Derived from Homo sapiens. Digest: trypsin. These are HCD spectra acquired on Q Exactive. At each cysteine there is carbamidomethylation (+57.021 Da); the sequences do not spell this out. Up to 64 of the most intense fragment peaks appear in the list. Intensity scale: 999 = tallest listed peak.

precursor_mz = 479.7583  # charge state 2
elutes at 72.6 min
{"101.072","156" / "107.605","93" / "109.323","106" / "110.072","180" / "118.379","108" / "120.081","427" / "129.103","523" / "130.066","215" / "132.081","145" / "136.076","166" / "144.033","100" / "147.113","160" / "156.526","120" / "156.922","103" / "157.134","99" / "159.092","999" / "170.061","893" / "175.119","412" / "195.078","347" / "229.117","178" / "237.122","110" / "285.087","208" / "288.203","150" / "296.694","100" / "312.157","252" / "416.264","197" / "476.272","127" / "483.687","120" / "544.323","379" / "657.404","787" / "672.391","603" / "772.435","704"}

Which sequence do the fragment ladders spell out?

With m/z 479.7583 and charge 2+, the precursor has a neutral mass of 957.502 Da.

Take water plus a proton (19.018) as the start and read the y series from the C-terminus:
y1 175.119: +156.101 = R
y2 288.203: +113.084 = L/I
y3 416.264: +128.061 = Q
y4 544.323: +128.059 = Q
y5 657.404: +113.081 = L/I
y6 772.435: +115.031 = D
Step from the last y ion to MH+: 186.07 = W

The match is the peptide WDLQQLR. Its calculated mass is 957.503 Da. The steps do not tell L from I, so the letters chosen there are not shown by the ladders.

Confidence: confident
Interpreted peaks: 101.072 (Q immonium); 159.092 (W immonium); 175.119 (y1); 288.203 (y2); 416.264 (y3); 544.323 (y4); 657.404 (y5); 772.435 (y6)